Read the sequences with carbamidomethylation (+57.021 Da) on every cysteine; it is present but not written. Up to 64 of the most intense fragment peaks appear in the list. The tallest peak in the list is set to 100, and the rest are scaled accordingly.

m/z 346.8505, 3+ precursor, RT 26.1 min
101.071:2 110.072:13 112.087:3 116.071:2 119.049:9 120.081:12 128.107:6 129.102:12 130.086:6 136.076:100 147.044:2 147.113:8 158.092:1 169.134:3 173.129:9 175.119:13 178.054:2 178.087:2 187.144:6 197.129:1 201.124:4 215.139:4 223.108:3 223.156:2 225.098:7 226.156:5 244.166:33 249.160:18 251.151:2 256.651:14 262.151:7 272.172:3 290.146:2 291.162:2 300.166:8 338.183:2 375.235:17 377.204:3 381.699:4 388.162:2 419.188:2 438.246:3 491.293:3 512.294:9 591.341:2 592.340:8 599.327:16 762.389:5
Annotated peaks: H immonium 110.072; R-NH3 immonium 112.087; Y immonium 136.076; y1-NH3 158.092; int LS-CO 173.129; y1 175.119; int LS 201.124; int HL-CO 223.156; int SH 225.098; a2 249.160; int HL 251.151; y4(2+) 256.651; y2 262.151; y5-H2O(2+) 291.162; y5(2+) 300.166; int SHL 338.183; y3 375.235; y6(2+) 381.699; int YSH 388.162; y4 512.294; y5 599.327; y6 762.389
Ranking:
1. YIYSHLSR | 0.99
Elemental formula: C48H71N13O13
Monoisotopic mass: 1037.5294 Da
Precursor mass error: +0.2 ppm
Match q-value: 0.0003

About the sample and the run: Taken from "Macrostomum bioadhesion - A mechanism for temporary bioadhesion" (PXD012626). Biological source: Macrostomum lignano. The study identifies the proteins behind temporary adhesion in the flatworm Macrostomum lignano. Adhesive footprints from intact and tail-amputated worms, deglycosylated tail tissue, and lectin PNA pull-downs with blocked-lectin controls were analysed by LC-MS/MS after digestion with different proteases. The sample: strain: DV1; material: tail tissue; extract: deglycosylated. enzyme=trypsin. The fragmentation method was HCD, and the measurements were made on Q Exactive.